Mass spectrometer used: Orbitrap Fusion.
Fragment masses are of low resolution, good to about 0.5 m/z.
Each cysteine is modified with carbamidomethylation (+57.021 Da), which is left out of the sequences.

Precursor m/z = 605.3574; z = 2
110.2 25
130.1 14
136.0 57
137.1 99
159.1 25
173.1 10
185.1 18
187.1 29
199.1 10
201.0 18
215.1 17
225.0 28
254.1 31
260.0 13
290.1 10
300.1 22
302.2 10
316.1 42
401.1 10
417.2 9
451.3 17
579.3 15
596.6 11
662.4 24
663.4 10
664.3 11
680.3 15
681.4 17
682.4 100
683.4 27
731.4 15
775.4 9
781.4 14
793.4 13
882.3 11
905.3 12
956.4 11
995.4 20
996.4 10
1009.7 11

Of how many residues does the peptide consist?
Residues: 10.

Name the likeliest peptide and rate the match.
HSLLQTLYK(+8.01)V (99%)

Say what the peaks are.
254.1  y2
417.2  y3
316.1  y5^2
225.0  b2
451.3  b4
579.3  b5
290.1  b5^2
680.3  b6
793.4  b7
956.4  b8
662.4  b6-H2O
775.4  b7-H2O
136.0  Y immonium
663.4  b6-H2O iso1

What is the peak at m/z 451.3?
You are looking at b4 at m/z 451.3, which corresponds to the first 4 residues (HSLL), charge 1+.

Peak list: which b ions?
b2, b4, b5, b6, b7 and b8.